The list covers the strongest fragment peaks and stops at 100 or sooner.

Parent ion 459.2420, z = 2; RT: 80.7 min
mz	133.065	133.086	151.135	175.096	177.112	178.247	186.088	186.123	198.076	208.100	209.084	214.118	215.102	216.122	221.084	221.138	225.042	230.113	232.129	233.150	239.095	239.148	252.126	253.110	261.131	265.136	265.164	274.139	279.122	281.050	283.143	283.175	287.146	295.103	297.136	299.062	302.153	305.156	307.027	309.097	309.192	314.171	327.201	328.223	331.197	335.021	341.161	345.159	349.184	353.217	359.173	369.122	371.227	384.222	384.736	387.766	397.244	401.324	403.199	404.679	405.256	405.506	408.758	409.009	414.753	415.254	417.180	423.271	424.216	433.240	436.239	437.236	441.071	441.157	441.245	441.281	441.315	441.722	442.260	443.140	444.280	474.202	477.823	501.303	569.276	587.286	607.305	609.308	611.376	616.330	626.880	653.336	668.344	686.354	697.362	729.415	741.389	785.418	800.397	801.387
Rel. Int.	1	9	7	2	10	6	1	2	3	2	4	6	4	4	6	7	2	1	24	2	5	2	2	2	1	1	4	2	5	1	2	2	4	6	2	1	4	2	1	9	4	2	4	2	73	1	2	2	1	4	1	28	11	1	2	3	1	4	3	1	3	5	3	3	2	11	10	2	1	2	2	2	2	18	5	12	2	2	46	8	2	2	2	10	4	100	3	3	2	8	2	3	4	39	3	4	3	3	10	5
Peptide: GMLDGLVNV - 0.99
PTMs: none | Monoisotopic mass: 916.4688 Da | Mass error: +0.7 ppm | Matched intensity: 46% | Cleavages seen: 7 of 8 | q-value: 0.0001
What each peak is: 214.118 [y2-18]; 215.102 [y2-17]; 232.129 [y2]; 302.153 [b3]; 314.171 [y3-17]; 327.201 [internal LVN]; 331.197 [y3]; 384.222 [internal GLVN]; 417.180 [b4]; 444.280 [y4]; 474.202 [b5]; 501.303 [y5]; 569.276 [b6-18]; 587.286 [b6]; 616.330 [y6]; 668.344 [b7-18]; 686.354 [b7]; 729.415 [y7]; 800.397 [b8]

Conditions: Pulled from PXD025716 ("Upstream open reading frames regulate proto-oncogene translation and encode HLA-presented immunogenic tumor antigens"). Origin (species): Homo sapiens. Experimental condition: material: CD34-enriched hematopoietic progenitor cells from mobilized blood; clinical group: benign (no hematological malignancy); extract: HLA class I peptides (W6/32 immunoaffinity); method: nano-LC-MS/MS, Orbitrap Fusion Lumos, CID, positive. The peptides under study were measured in the absence of a protease digestion step. The spectra were recorded with CID fragmentation.